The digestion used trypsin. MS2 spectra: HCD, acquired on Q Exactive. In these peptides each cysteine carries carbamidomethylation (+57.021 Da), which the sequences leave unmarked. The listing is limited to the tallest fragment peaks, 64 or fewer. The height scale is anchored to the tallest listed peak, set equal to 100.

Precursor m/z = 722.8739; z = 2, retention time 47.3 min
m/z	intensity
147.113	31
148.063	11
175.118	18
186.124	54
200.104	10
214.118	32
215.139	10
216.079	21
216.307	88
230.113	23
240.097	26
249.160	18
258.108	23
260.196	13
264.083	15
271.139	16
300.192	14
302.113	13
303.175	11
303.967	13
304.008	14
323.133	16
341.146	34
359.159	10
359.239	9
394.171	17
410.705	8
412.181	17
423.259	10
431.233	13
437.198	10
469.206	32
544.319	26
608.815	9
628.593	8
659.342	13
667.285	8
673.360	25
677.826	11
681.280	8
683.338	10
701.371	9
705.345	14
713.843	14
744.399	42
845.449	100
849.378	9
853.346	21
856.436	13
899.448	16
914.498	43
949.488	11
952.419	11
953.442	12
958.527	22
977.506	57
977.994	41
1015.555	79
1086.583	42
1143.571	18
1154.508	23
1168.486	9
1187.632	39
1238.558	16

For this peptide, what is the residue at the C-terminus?
That is arginine (R).

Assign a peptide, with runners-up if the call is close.
EQTAGLTAELQQR, probability 99%

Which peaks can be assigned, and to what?
mz,ion
175.12,y1+
303.18,y2+
431.23,y3+
544.32,y4+
673.36,y5+
744.40,y6+
845.45,y7+
958.53,y8+
1015.56,y9+
1086.58,y10+
1187.63,y11+
258.11,b2+
359.16,b3+
240.10,b2-H2O+
341.15,b3-H2O+
412.18,b4-H2O+
469.21,b5-H2O+
683.34,b7-H2O+
230.11,a2+
215.14,internal-LT

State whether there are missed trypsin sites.
None were missed.